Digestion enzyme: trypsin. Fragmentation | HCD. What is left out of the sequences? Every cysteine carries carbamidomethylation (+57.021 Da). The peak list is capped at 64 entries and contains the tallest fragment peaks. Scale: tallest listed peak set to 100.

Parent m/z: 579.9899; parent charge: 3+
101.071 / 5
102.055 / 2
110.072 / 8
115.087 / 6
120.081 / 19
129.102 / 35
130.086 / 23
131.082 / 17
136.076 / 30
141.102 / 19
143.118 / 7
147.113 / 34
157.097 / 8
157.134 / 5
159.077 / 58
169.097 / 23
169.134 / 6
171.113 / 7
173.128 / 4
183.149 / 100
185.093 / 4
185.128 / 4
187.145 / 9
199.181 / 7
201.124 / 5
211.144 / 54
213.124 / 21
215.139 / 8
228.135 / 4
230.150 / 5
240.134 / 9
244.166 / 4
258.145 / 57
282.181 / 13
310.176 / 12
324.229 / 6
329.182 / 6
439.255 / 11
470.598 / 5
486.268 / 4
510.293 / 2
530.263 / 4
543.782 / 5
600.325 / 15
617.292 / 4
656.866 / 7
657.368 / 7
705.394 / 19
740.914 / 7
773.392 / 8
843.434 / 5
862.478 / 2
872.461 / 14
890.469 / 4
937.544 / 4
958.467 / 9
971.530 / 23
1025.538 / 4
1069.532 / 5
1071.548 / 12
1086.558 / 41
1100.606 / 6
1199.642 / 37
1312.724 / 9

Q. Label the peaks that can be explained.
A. y1 +K 147.113 | y2 +Y 310.176 | y4 +GY 530.263 | y5 +S 617.292 | y6 +R 773.392 | y7 +V 872.461 | y8 +V 971.530 | y8++ 486.268 | y9 +D 1086.558 | y9++ 543.782 | y10 +I 1199.642 | y10++ 600.325 | y11 +I 1312.724 | y11++ 656.866 | y12++ +P 705.394 | y13++ +A 740.914 | b2 +TG 159.077 | b3 +V 258.145 | b4 +A 329.182 | y1-H2O 129.102 | y1-NH3 130.086 | y9-NH3 1069.532 | b3-H2O 240.134 | a2 131.082 | a3 230.150 | internal AP-CO 141.102 | internal VA-CO 143.118 | internal GV 157.097 | internal AP 169.097 | internal VA 171.113 | internal PI-CO 183.149 | internal PI 211.144 | internal GVA 228.135 | internal API 282.181 | internal PII 324.229 | internal PIID 439.255 | imm(Y) 136.076 | y11++ iso1 657.368

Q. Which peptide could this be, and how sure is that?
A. TGVAPIIDVVRSGYYK
Confidence: 99%

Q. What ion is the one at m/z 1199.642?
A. The peak at m/z 1199.642 comes from y10, that is, the last 10 residues (IDVVRSGYYK), charge 1+.

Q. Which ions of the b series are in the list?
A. b2, b3 and b4.

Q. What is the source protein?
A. Large ribosomal subunit protein uL15 (Rpl27a, P14115), residues 95 to 110.